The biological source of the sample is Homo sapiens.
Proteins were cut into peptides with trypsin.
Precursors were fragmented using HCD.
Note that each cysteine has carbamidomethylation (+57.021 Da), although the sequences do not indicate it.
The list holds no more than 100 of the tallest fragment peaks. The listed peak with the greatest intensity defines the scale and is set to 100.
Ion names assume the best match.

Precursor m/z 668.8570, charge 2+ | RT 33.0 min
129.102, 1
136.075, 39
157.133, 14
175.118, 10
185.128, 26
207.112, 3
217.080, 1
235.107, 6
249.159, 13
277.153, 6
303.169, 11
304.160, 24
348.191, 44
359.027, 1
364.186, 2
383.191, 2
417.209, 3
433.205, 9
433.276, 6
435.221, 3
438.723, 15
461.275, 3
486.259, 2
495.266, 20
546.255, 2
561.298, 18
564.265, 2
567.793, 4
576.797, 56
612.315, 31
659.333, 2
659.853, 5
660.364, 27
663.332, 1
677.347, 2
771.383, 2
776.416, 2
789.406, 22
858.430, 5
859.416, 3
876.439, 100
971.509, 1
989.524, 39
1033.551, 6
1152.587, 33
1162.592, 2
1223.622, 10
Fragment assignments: [(876.44, "y7"), (576.80, "y9 2+"), (348.19, "b3"), (989.52, "y8"), (136.08, "imm Y"), (1152.59, "y9"), (612.32, "y10 2+"), (660.36, "y5"), (185.13, "b2"), (304.16, "y2"), (789.41, "y6"), (495.27, "y8 2+"), (561.30, "y4"), (438.72, "y7 2+"), (157.13, "a2"), (249.16, "YL-CO internal"), (175.12, "y1"), (1223.62, "y10"), (433.21, "y3"), (1033.55, "b9"), (433.28, "a4"), (277.15, "YL internal"), (235.11, "AY internal"), (659.85, "precursor-H2O 2+"), (858.43, "y7-H2O"), (567.79, "y9-H2O 2+"), (461.28, "b4"), (859.42, "y7-NH3"), (207.11, "AY-CO internal"), (435.22, "AYLS internal"), (677.35, "b6"), (364.19, "YLS internal"), (1162.59, "b10"), (776.42, "b7"), (659.33, "b6-H2O"), (486.26, "y8-H2O 2+"), (217.08, "SE internal"), (971.51, "y8-H2O")]
Putative peptide: IAYLSEVKEER
Estimated probability: 99%
Mods: none; Formula: C59H97N15O20; Theoretical neutral mass: 1335.7034 Da; Matched intensity: 96%; Protein match: Zinc finger protein 76 (ZNF76, P36508); Protein positions: 404-414; Species: Homo sapiens; Order not shown by the fragments: none